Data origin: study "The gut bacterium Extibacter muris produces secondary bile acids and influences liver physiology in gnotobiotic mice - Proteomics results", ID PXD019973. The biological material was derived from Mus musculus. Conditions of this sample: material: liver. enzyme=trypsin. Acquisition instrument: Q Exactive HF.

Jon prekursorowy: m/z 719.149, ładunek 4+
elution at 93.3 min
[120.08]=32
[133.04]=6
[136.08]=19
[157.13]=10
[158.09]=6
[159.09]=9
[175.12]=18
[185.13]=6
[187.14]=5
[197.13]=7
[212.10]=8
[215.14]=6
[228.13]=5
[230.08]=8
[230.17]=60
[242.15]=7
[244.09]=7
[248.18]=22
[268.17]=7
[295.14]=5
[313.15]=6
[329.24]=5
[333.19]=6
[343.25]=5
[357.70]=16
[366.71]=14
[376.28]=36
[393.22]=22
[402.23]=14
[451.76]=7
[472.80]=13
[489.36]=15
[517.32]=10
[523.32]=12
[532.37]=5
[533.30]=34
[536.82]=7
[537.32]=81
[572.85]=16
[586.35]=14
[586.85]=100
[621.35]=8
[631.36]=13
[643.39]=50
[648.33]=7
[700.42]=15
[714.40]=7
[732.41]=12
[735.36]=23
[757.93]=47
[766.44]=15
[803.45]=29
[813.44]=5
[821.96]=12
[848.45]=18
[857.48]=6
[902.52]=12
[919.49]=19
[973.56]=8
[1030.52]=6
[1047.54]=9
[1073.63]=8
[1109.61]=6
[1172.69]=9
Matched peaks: 175.12 y1 +R, 333.19 y3 +GT, 533.30 y5 +SL, 648.33 y6 +D, 735.36 y7 +S, 848.45 y8 +L, 919.49 y9 +A, 1047.54 y10 +Q, 472.80 b4 2+, 1073.63 b5 +E, 537.32 b5 2+, 1172.69 b6 +V, 586.85 b6 2+, 643.39 b7 2+ +I, 700.42 b8 2+ +N, 757.93 b9 2+ +D, 821.96 b10 2+ +Q, 857.48 b11 2+ +A, 158.09 y1-NH3, 1030.52 y10-NH3, 813.44 b10-NH3 2+, 157.13 int(AL-CO), 185.13 int(AL), 228.13 int(IN), 230.08 int(ND), 242.15 int(LQ), 244.09 int(DQ), 230.17 cleaved tag
Proposed peptides:
* (+229.16)-K(+229.16)VEEEVINDQALQALSDSLGTR [99%]
Modifications: a TMT 6/10/11-plex tag on the N-terminus and a TMT 6/10/11-plex tag on K1
Formula: C117[13C]8H211N31[15N]2O43
Intensity explained: 57%
Backbone bonds with an ion: 16 of 21
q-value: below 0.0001
Source protein: Calpastatin (Cast, P51125)
Taxon: Mus musculus
Order not fixed by the main ion series: K1-E4, S18-L19, G20-T21